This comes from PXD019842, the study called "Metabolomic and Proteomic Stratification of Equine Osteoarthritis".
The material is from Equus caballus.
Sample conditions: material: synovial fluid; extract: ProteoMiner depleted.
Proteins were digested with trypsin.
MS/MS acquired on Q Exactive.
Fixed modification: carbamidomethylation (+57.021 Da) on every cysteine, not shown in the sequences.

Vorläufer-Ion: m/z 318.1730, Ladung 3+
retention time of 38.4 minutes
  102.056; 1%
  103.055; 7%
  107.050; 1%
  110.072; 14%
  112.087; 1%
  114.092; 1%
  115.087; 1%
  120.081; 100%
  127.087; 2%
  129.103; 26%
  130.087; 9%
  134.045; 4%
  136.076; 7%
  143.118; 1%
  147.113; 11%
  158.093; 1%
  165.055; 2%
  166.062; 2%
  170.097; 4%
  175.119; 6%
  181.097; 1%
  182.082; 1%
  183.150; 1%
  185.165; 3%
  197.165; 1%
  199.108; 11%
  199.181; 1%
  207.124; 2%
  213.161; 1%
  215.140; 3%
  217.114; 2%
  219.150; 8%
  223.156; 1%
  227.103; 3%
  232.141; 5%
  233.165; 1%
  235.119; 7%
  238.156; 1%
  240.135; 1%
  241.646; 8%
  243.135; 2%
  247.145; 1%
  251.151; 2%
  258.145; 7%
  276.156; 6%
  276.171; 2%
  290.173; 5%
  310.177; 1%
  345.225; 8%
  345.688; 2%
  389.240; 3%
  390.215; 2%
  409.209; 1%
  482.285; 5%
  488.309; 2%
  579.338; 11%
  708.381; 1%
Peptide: FPEPHLGR
Confidence: 99%
Other contenders: none found
PTMs: none; Calculated mass: 951.4926 Da; Share of listed intensity explained: 60%; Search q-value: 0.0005; Species: Equus caballus; Observed mass: 951.497 Da; Termini: one end was not made by the enzyme
Matched peaks: 102.056 (immonium E); 110.072 (immonium H); 112.087 (immonium R-NH3); 120.081 (immonium F); 158.093 (y1-NH3); 175.119 (y1); 199.108 (int(PE-CO)); 207.124 (int(PH-CO)); 223.156 (int(HL-CO)); 227.103 (int(PE)); 232.141 (y2); 235.119 (int(PH)); 241.646 (y4++); 251.151 (int(HL)); 290.173 (y5++); 345.225 (y3); 345.688 (y6-H2O++); 482.285 (y4); 579.338 (y5); 708.381 (y6)